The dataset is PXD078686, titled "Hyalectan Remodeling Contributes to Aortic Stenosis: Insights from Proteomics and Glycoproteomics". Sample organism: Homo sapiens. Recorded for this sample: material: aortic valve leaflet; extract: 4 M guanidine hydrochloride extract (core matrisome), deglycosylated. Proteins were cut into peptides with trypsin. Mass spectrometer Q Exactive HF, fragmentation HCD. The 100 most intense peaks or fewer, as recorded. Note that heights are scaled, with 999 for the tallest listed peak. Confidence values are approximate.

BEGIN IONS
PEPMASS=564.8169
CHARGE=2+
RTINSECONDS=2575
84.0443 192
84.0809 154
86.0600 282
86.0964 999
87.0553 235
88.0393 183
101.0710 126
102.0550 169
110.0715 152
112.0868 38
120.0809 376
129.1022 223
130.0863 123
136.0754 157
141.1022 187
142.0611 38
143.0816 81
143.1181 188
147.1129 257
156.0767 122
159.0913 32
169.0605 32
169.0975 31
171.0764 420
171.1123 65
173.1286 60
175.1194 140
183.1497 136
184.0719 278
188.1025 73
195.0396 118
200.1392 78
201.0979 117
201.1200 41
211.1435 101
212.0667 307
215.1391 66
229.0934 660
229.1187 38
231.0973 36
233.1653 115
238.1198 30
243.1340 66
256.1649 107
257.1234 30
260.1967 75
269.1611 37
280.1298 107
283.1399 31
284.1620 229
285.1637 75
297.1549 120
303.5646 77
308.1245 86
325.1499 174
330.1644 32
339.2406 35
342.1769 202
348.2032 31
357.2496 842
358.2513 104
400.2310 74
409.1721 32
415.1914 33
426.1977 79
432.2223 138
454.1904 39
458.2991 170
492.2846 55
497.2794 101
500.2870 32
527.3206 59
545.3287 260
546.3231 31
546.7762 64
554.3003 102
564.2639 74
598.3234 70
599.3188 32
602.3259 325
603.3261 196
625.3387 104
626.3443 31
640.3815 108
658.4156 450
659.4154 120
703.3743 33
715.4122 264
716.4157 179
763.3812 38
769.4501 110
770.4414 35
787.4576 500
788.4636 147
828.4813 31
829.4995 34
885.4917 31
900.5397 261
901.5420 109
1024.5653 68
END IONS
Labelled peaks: 84.04 immonium E-H2O, 84.08 immonium K-NH3, 86.10 immonium L/I, 87.06 a1, 102.06 immonium E, 129.10 y1-H2O, 130.09 y1-NH3, 147.11 y1, 183.15 PL-CO internal, 201.10 a2, 211.14 PL internal, 212.07 b2-NH3, 215.14 LE-CO internal, 229.09 b2, 243.13 LE internal, 260.20 y2, 325.15 b3-NH3, 330.16 ELS internal, 339.24 y3-H2O, 342.18 b3, 357.25 y3, 358.25 y3 iso1, 454.19 b4-NH3, 458.30 y4, 527.32 y5-H2O, 545.33 y5, 658.42 y6, 659.42 y6 iso1, 769.45 y7-H2O, 787.46 y7, 788.46 y7 iso1, 900.54 y8, 901.54 y8 iso1
Peptide: NNLELSTPLK [high, 99%]
Modified residues: none
Formula: C49H85N13O17
Precursor mass error: +0.5 ppm
Bond coverage: 8 of 9